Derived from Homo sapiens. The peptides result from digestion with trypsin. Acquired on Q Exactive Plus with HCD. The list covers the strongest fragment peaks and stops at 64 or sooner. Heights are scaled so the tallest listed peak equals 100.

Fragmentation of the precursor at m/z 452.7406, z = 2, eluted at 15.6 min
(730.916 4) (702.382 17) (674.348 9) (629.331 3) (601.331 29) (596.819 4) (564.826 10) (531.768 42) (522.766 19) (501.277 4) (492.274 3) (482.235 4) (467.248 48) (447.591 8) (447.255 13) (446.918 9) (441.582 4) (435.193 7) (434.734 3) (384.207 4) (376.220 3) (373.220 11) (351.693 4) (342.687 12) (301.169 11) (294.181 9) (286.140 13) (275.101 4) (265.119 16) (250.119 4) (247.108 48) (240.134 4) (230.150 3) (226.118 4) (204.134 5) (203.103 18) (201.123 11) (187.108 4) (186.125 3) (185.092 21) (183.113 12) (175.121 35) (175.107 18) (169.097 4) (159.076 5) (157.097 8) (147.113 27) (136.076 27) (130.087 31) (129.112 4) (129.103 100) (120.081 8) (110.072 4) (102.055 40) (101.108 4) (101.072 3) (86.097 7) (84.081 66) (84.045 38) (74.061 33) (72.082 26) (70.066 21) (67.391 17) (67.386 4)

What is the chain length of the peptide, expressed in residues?
Residues: 8.

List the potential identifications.
TTTPQQTK (prob. 98%)

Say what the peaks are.
| m/z | ion |
|---|---|
| 70.066 | immonium P |
| 74.061 | a1 |
| 84.045 | immonium Q-NH3 |
| 84.081 | immonium K-NH3 |
| 101.072 | immonium Q |
| 101.108 | immonium K |
| 129.103 | y1-H2O |
| 130.087 | y1-NH3 |
| 147.113 | y1 |
| 175.107 | a2 |
| 185.092 | b2-H2O |
| 203.103 | b2 |
| 230.150 | y2-H2O |
| 286.140 | b3-H2O |
| 301.169 | y5^2 |
| 342.687 | y6-H2O^2 |
| 351.693 | y6^2 |
| 376.220 | y3 |
| 601.331 | y5 |
| 702.382 | y6 |